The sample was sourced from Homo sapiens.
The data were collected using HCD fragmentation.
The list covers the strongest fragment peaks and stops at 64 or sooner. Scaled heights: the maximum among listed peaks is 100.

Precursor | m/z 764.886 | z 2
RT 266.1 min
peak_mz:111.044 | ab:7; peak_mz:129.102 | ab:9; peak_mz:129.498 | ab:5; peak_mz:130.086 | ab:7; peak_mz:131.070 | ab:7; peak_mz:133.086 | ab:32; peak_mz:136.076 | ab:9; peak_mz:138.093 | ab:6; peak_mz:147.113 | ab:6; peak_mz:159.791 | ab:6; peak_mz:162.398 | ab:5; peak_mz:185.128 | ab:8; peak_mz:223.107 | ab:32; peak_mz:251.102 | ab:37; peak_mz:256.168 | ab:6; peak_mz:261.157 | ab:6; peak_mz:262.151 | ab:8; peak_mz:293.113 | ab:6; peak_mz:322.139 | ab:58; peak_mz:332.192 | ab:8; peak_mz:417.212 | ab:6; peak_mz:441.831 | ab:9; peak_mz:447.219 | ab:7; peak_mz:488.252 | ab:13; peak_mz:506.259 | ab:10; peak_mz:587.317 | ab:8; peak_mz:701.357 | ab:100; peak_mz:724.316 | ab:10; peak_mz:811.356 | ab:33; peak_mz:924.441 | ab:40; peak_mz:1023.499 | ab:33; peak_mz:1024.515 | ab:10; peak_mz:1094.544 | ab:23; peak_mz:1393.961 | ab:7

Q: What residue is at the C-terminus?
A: K = lysine.

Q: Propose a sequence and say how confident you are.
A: SYALAVLSNYDANK
Posterior probability: 99%
Other candidates: none

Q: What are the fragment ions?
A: y1-H2O (129.102); y1-NH3 (130.086); immonium Y (136.076); y1 (147.113); AL internal (185.128); a2 (223.107); b2 (251.102); y2 (261.157); b3 (322.139); y3 (332.192); b4-H2O (417.212); y4 (447.219); b5-H2O (488.252); b5 (506.259); b6-H2O (587.317); y7 (811.356); y8 (924.441); y9 (1023.499); y10 (1094.544)

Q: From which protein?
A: Epidermal growth factor receptor (EGFR, P00533), residues 116 to 129.

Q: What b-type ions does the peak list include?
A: b2, b3 and b5.

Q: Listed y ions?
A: y1, y2, y3, y4, y7, y8, y9 and y10.

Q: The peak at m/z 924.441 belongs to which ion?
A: At m/z 924.441 the ion is y8, which denotes the last 8 residues (LSNYDANK), charge 1+.